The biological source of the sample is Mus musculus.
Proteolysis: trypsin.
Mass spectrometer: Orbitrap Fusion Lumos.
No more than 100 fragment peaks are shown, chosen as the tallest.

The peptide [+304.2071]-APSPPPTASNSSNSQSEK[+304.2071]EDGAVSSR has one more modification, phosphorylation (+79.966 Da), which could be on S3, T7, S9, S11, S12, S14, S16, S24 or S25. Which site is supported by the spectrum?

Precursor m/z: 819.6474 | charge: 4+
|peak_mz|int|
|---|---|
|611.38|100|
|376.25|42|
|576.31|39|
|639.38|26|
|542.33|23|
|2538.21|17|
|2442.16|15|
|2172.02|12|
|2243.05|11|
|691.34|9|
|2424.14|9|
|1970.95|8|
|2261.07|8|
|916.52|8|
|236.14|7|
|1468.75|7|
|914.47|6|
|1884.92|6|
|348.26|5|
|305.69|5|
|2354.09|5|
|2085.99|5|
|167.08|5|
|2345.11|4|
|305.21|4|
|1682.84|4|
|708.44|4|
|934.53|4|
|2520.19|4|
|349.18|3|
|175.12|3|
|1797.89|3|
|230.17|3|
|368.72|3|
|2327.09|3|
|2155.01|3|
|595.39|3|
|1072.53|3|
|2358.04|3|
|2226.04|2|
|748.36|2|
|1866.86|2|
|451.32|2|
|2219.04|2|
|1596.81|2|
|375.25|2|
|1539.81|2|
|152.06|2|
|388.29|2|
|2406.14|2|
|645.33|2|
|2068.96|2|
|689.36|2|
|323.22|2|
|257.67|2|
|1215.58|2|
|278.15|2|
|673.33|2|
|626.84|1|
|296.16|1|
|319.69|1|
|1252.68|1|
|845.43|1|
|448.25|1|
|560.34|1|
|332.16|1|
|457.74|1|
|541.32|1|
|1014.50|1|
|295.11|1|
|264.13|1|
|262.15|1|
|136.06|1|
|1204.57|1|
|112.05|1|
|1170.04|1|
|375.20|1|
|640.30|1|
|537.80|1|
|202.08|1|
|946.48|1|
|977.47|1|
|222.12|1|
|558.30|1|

Position of the modification: S3. Written out: [+304.2071]-APS[+79.9663]PPPTASNSSNSQSEK[+304.2071]EDGAVSSR. The site that agrees with b3 at 640.30, y20 at 2345.11 and y21 at 2442.16 is S3 and not T7. The site that agrees with b3 at 640.30, y20 at 2345.11 and y21 at 2442.16 is S3 and not S9. Ion(s) y17 at 2085.99, y20 at 2345.11 and y21 at 2442.16: match for S3, no match for S11.

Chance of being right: 0.99
Assigned peaks: 175.12 [y1], 202.08 [SN internal], 262.15 [y2], 278.15 [PPT-18 internal], 296.16 [PPT internal], 305.21 [intact tag], 332.16 [y3-17], 348.26 [a1], 349.18 [y3], 376.25 [b1], 448.25 [y4], 542.33 [b3-98], 558.30 [y6-18], 576.31 [y6], 626.84 [y9(2+)], 639.38 [b4-98], 640.30 [b3], 673.33 [y7-18], 691.34 [y7], 934.53 [b7-98], 977.47 [y16-18(2+)], 1014.50 [b7-18], 1252.68 [y9], 1468.75 [y11], 1596.81 [y12], 1797.89 [y14], 1884.92 [y15], 2068.96 [y17-17], 2085.99 [y17], 2155.01 [y18-18], 2226.04 [y19-18], 2327.09 [y20-18], 2345.11 [y20], 2424.14 [y21-18], 2442.16 [y21]